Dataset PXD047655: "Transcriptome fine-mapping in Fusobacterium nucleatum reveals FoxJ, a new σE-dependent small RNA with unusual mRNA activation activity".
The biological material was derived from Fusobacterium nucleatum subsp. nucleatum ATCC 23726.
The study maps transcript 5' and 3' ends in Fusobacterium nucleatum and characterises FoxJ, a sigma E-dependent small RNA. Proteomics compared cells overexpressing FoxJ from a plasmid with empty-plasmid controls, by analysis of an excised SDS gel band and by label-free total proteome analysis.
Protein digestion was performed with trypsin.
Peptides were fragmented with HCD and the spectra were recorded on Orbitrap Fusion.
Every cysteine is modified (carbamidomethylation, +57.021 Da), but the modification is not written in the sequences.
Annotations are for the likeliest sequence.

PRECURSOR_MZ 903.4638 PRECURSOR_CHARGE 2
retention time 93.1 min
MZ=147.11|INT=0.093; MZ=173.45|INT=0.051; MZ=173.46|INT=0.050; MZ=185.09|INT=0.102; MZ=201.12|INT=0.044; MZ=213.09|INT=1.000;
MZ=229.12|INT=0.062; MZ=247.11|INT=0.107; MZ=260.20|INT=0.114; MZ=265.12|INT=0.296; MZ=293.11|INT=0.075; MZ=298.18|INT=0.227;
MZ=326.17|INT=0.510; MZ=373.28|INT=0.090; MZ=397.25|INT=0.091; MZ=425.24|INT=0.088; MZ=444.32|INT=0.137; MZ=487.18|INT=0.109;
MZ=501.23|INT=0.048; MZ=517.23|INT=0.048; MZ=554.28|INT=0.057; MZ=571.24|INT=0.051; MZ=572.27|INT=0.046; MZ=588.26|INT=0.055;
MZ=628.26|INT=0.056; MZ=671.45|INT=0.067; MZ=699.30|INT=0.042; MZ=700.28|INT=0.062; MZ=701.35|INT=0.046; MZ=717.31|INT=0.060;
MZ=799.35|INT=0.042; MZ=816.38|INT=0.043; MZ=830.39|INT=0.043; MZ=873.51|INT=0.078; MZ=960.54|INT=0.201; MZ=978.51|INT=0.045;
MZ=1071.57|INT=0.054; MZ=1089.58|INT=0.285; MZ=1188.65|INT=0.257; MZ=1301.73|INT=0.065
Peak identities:
- 147.11: y1+
- 260.20: y2+
- 373.28: y3+
- 444.32: y4+
- 671.45: y6+
- 873.51: y8+
- 960.54: y9+
- 1089.58: y10+
- 1188.65: y11+
- 1301.73: y12+
- 293.11: b2+
- 1071.57: y10-H2O+
- 487.18: b4-H2O+
- 265.12: a2+
- 326.17: int. PDI
- 425.24: int. PDIV
- 554.28: int. PDIVE
Proposed sequence: EYPDIVESSDNLAIIK (99%)
Calculated monoisotopic mass: 1804.9095 Da; Error: +2.0 ppm; Matched intensity: 52%